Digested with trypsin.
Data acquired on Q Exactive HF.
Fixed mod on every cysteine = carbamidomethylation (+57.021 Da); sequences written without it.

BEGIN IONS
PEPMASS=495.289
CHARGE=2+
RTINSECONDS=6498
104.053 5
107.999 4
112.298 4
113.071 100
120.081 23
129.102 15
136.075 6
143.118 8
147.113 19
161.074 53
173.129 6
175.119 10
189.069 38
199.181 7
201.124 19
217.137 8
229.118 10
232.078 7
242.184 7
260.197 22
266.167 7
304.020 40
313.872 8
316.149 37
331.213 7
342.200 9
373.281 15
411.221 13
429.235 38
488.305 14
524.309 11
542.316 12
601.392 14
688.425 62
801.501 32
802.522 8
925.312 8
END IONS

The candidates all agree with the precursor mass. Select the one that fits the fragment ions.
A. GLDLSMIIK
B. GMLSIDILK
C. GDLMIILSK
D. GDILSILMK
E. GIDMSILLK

Best fit: B

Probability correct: 99%
Fragment annotation: y1 at 147.113 | y2 at 260.197 | y3 at 373.281 | y4 at 488.305 | y5 at 601.392 | y6 at 688.425 | y7 at 801.501 | b2 at 189.069 | y1-H2O at 129.102 | y2-H2O at 242.184 | a2 at 161.074 | SID internal at 316.149 | IDI internal at 342.200 | LSID internal at 429.235 | Imm-M at 104.053